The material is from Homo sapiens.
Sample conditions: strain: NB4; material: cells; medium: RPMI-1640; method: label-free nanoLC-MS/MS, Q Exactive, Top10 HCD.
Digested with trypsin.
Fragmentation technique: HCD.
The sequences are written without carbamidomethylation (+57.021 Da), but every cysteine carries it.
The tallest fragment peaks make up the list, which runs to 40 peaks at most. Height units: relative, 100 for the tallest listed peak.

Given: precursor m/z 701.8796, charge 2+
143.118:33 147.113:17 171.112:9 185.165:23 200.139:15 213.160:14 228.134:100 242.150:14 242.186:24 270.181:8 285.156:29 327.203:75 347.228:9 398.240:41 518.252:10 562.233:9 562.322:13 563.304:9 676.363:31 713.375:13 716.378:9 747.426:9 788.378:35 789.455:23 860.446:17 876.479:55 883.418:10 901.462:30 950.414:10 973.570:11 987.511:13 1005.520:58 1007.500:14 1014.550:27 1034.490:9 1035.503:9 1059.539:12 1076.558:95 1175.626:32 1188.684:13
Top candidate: [Carbamyl]-AIVAESLNNTSIK (confident)
Modified residues: carbamylation on the N-terminus; Chemical formula: C59H103N17O22; Monoisotopic mass: 1401.7464 Da; Intensity explained: 68%; Bond coverage: 8 of 12; Source protein: Replication factor C subunit 1 (RFC1, P35251); Location: 688-700; Neutral mass: 1401.745 Da
Explained peaks:
int(VA-28) 143.118
y1 147.113
int(VA) 171.112
int(IV-28) 185.165
a2 200.139
int(IV) 213.160
b2 228.134
y2-18 242.186
b3 327.203
y3 347.228
b4 398.240
y5 562.322
y6 676.363
y8 876.479
y9-18 987.511
y9 1005.520
y10-17 1059.539
y10 1076.558
y11 1175.626